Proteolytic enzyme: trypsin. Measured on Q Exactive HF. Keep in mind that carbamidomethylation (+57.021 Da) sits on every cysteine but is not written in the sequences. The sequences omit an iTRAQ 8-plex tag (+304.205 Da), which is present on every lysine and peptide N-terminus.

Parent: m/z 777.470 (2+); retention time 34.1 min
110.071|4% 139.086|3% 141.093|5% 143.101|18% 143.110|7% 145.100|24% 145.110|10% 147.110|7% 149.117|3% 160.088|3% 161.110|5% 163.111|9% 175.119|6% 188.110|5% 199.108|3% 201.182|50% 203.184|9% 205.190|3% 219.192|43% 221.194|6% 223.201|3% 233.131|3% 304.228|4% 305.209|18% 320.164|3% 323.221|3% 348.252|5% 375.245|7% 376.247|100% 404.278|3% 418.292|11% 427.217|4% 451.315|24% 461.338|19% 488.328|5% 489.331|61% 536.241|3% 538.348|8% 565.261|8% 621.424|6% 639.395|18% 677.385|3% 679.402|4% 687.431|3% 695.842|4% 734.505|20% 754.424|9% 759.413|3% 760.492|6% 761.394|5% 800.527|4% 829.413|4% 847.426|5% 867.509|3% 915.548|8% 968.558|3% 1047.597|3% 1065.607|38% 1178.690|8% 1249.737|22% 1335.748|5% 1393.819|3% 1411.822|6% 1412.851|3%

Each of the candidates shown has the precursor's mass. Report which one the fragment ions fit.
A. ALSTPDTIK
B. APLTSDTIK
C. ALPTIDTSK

ALPTIDTSK, listed as C. The b and y ion matches total 5 for A, 6 for B and 13 for C.

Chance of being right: 99%
Explained peaks:
* 376.247 = b1
* 489.331 = b2
* 1065.607 = y7
* 451.315 = y1
* 461.338 = a2
* 305.209 = whole tag
* 639.395 = y3
* 754.424 = y4
* 1178.690 = y8
* 915.548 = b6
* 538.348 = y2
* 348.252 = a1
* 427.217 = internal PTID
* 800.527 = b5
* 687.431 = b4
* 1047.597 = y7-H2O
* 867.509 = y5
* 199.108 = internal PT
* 968.558 = y6